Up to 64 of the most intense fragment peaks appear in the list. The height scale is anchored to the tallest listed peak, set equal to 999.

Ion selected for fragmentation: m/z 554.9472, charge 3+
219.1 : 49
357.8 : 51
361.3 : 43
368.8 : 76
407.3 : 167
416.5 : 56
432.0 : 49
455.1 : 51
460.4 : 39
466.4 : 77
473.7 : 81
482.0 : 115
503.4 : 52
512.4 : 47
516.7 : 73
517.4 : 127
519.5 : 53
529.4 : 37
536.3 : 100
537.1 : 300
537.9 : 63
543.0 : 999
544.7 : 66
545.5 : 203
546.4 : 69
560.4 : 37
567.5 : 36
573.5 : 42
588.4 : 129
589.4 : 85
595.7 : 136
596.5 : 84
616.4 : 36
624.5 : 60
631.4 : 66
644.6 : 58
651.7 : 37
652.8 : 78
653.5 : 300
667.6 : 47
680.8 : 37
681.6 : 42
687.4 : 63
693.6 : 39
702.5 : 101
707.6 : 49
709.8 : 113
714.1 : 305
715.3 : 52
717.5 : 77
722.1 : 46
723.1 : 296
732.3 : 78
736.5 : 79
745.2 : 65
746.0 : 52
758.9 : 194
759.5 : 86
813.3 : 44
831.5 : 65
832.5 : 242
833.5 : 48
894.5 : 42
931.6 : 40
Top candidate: AFAAAQATVDEAEQIK - 99%
Error: -3.8 ppm | Matched intensity: 34% | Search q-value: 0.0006 | Protein match: Peptide/nickel transport system substrate-binding protein (SAMN02745229_00618, A0A1M5TTC9) | Protein's organism: Butyrivibrio fibrisolvens | Order not fixed by the main ion series: A1-F2, E13-Q14
Peak assignments: [(219.1, "b2"), (361.3, "b4"), (407.3, "b9-H2O(2+)"), (466.4, "y8(2+)"), (473.7, "b10(2+)"), (517.4, "y4"), (560.4, "b6"), (588.4, "y5"), (616.4, "y11(2+)"), (631.4, "b7"), (687.4, "y13(2+)"), (702.5, "b14(2+)"), (714.1, "y14-H2O(2+)"), (717.5, "y6"), (723.1, "y14(2+)"), (758.9, "b15(2+)"), (831.5, "b9"), (832.5, "y7"), (833.5, "y7 13C"), (931.6, "y8")]

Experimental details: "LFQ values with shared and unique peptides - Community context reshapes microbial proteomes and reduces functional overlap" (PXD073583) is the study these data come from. Synthetic consortia of gut-derived bacteria were grown as single cultures, pairwise cultures and four-member communities in YCFA medium with wheat straw fiber or fructose as the carbon source. Proteomes of cell pellets and supernatants were profiled to test how community partners, versus carbon source, shape each species' protein abundance and functional overlap. The proteins had been digested by trypsin. Fragmentation was carried out by CID. Fragment masses are of low resolution, good to about 0.5 m/z.